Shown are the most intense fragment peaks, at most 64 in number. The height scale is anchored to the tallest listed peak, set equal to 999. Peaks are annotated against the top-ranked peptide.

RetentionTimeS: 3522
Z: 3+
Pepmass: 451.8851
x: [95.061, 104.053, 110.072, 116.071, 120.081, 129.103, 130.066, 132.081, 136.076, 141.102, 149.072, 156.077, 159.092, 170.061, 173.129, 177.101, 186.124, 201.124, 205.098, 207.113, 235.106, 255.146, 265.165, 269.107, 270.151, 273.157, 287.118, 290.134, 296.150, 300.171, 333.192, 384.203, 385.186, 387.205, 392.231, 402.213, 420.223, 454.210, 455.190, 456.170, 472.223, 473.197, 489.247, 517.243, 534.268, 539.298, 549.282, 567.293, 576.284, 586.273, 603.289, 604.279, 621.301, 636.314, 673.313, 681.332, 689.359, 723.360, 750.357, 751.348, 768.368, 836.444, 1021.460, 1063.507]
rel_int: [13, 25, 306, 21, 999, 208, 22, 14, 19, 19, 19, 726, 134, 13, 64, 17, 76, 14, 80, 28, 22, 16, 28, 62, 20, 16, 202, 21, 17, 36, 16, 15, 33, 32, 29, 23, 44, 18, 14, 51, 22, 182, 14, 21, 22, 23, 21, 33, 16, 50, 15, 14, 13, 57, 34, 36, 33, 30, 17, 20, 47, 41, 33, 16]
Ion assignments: 156.08 -> y1 +H | 287.12 -> y2 +M | 473.20 -> y3 +W | 586.27 -> y4 +L | 673.31 -> y5 +S | 1021.46 -> y8 +SFN | 205.10 -> b2 +FG | 333.19 -> b3 +K | 420.22 -> b4 +S | 567.29 -> b5 +F | 681.33 -> b6 +N | 768.37 -> b7 +S | 534.27 -> b9 2+ +LW | 269.11 -> y2-H2O | 402.21 -> b4-H2O | 549.28 -> b5-H2O | 750.36 -> b7-H2O | 751.35 -> b7-NH3 | 177.10 -> a2 | 392.23 -> a4 | 539.30 -> a5 | 173.13 -> internal-SL-CO | 186.12 -> internal-GK | 201.12 -> internal-SL | 207.11 -> internal-SF-CO | 235.11 -> internal-SF | 255.15 -> internal-GKS-H2O | 273.16 -> internal-GKS | 300.17 -> internal-LW | 387.21 -> internal-SLW | 104.05 -> immonium M | 110.07 -> immonium H | 120.08 -> immonium F | 159.09 -> immonium W
Proposed sequence: FGKSFNSLWMH (very strong)
Elemental formula: C64H88N16O15S; Matched intensity: 80%; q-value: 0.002; From protein: Ameloblastin (AMBN, Q9NP70); Residues: 67-77; Organism: Homo sapiens

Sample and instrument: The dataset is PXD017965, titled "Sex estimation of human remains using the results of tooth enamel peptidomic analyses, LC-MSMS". Sample: Homo sapiens. Experimental condition: material: tooth enamel (archaeological remains). Which protease was used? None; the peptides were measured undigested. Acquisition instrument: Q Exactive.